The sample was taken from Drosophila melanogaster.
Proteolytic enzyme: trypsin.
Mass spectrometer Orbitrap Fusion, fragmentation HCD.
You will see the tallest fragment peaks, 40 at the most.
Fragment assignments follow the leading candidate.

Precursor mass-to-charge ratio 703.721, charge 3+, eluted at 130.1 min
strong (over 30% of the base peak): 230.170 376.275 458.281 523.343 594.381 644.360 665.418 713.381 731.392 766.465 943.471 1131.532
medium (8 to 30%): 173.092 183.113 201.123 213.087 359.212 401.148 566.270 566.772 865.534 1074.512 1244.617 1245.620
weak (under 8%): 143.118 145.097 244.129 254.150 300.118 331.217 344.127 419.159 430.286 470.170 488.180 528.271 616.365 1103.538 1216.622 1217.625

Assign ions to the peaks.
376.275 y1; 523.343 y2; 594.381 y3; 665.418 y4; 766.465 y5; 865.534 y6; 359.212 b1; 458.281 b2; 644.360 b3; 731.392 b4; 943.471 b6; 1074.512 b7; 1131.532 b8; 1244.617 b9; 713.381 b4-H2O; 331.217 a1; 430.286 a2; 616.365 a3; 1103.538 a8; 1216.622 a9; 145.097 TA-CO internal; 173.092 TA internal; 183.113 VT-H2O internal; 201.123 VT internal; 213.087 PD internal; 244.129 TAA internal; 300.118 SPD internal; 344.127 PDM internal; 401.148 PDMG internal; 230.170 cleaved tag; 1217.625 a9 13C; 1245.620 b9 13C

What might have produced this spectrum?
- [+229.1629]-EVWSPDMGLVTAAFK[+229.1629]: secure